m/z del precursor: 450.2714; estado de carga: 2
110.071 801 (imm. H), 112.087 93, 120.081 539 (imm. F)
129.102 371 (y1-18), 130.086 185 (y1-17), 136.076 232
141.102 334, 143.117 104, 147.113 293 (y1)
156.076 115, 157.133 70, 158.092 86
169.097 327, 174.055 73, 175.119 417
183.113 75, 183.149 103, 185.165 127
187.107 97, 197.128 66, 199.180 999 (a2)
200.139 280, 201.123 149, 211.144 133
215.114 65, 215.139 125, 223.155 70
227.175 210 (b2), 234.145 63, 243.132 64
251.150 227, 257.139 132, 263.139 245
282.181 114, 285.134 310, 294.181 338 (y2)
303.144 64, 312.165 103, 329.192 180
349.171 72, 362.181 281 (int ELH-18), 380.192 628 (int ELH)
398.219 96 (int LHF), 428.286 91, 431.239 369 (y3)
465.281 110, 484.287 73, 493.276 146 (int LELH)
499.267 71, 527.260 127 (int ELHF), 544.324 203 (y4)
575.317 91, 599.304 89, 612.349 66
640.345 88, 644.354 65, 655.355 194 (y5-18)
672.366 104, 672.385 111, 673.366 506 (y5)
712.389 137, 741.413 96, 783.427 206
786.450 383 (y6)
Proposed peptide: LLELHFK, 0.99
Theoretical neutral mass: 898.5276 Da
Intensity explained: 52%
Bond coverage: 6 of 6
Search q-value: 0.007
Precursor neutral mass: 898.528 Da

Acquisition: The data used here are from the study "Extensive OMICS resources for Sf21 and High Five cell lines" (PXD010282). Species in the dataset: Spodoptera frugiperda and Trichoplusia ni. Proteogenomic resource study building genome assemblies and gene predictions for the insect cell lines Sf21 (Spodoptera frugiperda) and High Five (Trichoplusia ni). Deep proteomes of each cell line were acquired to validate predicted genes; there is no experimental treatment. Recorded for this sample: strain: Sf21; material: cells; extract: tryptic peptides, high pH reversed-phase prefractionated; method: MaxQuant Andromeda peak list, HCD FTMS. Digested with trypsin. The peak lists were processed by MaxQuant, which moves fragments of known charge to their 1+ m/z.